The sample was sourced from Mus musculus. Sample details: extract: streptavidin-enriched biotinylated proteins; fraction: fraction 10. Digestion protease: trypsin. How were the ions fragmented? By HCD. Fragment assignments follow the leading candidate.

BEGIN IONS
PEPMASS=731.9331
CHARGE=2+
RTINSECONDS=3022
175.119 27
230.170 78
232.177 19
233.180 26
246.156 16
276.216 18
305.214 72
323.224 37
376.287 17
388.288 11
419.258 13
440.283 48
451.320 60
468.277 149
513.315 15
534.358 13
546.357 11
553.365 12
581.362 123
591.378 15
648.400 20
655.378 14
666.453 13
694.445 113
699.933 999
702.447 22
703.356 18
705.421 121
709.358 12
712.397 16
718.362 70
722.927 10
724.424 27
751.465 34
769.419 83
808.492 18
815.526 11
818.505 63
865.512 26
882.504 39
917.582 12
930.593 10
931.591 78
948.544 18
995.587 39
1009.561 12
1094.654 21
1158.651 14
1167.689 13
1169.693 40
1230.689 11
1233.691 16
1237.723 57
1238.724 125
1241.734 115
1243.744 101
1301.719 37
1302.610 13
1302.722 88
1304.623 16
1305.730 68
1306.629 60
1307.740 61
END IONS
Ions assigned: whole tag = 305.214; a1 = 440.283; y1 = 451.320; b1 = 468.277; y2-64 = 534.358; a2 = 553.365; b2 = 581.362; y3-64 = 591.378; y4-64 = 648.400; y3 = 655.378; a3 = 666.453; b3 = 694.445; prec-64^2+ = 699.933; y5-64 = 705.421; y4 = 712.397; prec-18^2+ = 722.927; b4 = 751.465; y5 = 769.419; b5 = 808.492; y6-64 = 818.505; b6 = 865.512; y6 = 882.504; y7-64 = 931.591; b7-64 = 948.544; y7 = 995.587
Putative IDs: {"(+304.21)-YLLGGGM(+15.99)K(+304.21)": 0.99}
Modifications: a TMTpro tag on the N-terminus, oxidation on M7 and a TMTpro tag on K8; Monoisotopic mass: 1461.8511 Da; Precursor error: +0.4 ppm; Source protein: Tetratricopeptide repeat protein 19, mitochondrial (Ttc19, Q8CC21); Protein positions: 156-163; Protein's organism: Mus musculus; Observed mass: 1461.852 Da; Specificity: one end was not made by the enzyme; Residues whose order the peaks leave open: none